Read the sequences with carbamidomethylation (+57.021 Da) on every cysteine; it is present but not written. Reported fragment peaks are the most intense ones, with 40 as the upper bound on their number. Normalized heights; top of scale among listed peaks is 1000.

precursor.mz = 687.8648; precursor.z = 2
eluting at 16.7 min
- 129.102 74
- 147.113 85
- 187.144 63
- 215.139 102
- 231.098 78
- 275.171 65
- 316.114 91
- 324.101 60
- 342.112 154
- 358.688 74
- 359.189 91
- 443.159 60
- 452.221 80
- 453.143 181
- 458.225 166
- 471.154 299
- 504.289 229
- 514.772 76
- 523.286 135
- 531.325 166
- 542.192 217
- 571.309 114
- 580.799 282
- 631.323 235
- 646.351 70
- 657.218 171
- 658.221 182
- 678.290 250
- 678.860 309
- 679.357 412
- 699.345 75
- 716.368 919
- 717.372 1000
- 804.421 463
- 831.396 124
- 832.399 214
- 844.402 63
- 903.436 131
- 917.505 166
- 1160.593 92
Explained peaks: y1 +K = 147.113; y2 +Q = 275.171; y4 +QK = 531.325; y5 +D = 646.351; y7 +SA = 804.421; y8 +L = 917.505; y9^2+ +Q = 523.286; y10 +D = 1160.593; y10^2+ = 580.799; y11^2+ +T = 631.323; b2 +LT = 215.139; b4 +DQ = 458.225; b5 +L = 571.309; b8 +SAD = 844.402; y1-H2O = 129.102; y9-NH3^2+ = 514.772; a2 = 187.144; precursor-H2O^2+ = 678.860; precursor-NH3^2+ = 679.357
Sequences that fit: {"LTDQLSADQKQK": "high"}
PTMs: none | Molecular formula: C57H99N17O22 | Theoretical neutral mass: 1373.7151 Da | Error: -0.0 ppm | Matched intensity: 40% | Residues whose order the peaks leave open: S6-A7, Q9-K10

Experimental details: The sample: run type: standard. The peptide ions were fragmented by HCD. Source: synthetic peptides.